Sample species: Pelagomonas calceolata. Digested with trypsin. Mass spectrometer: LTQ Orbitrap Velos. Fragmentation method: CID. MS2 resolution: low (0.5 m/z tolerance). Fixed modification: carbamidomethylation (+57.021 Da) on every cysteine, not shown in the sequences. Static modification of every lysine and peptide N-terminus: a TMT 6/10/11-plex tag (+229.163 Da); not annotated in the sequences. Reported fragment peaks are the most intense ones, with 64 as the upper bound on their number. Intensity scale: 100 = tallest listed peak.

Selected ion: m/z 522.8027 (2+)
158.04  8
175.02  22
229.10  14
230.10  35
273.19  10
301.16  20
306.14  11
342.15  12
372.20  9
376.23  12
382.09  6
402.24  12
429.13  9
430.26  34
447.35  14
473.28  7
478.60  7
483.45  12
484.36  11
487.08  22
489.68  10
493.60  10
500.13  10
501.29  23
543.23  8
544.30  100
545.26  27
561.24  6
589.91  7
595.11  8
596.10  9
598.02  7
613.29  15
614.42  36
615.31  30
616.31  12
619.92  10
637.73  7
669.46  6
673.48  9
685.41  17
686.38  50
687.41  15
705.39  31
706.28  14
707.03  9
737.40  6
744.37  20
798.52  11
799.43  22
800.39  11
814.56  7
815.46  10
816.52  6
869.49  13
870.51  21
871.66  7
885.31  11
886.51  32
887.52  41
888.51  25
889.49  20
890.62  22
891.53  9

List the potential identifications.
AAGDAALAR
Chance of being right: 99%

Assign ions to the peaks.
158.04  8 y1-NH3
175.02  22 y1
229.10  14 y2-NH3
230.10  35 unassigned
273.19  10 a1
301.16  20 b1
306.14  11 unassigned
342.15  12 y3-NH3
372.20  9 b2
376.23  12 unassigned
382.09  6 unassigned
402.24  12 unassigned
429.13  9 b3
430.26  34 y4
447.35  14 unassigned
473.28  7 unassigned
478.60  7 unassigned
483.45  12 unassigned
484.36  11 unassigned
487.08  22 unassigned
489.68  10 unassigned
493.60  10 unassigned
500.13  10 unassigned
501.29  23 y5
543.23  8 unassigned
544.30  100 b4
545.26  27 b4 iso1
561.24  6 unassigned
589.91  7 unassigned
595.11  8 unassigned
596.10  9 unassigned
598.02  7 unassigned
613.29  15 unassigned
614.42  36 unassigned
615.31  30 unassigned
616.31  12 y6
619.92  10 unassigned
637.73  7 unassigned
669.46  6 unassigned
673.48  9 y7
685.41  17 unassigned
686.38  50 b6
687.41  15 b6 iso1
705.39  31 unassigned
706.28  14 unassigned
707.03  9 unassigned
737.40  6 unassigned
744.37  20 y8
798.52  11 unassigned
799.43  22 b7
800.39  11 b7 iso1
814.56  7 unassigned
815.46  10 unassigned
816.52  6 unassigned
869.49  13 unassigned
870.51  21 b8
871.66  7 b8 iso1
885.31  11 unassigned
886.51  32 unassigned
887.52  41 unassigned
888.51  25 unassigned
889.49  20 unassigned
890.62  22 unassigned
891.53  9 unassigned

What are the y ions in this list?
y1, y4, y5, y6, y7 and y8.

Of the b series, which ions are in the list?
b1, b2, b3, b4, b6, b7 and b8.

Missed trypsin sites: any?
No.

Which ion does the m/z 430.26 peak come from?
m/z 430.26 = y4; the last 4 residues (ALAR), charge 1+.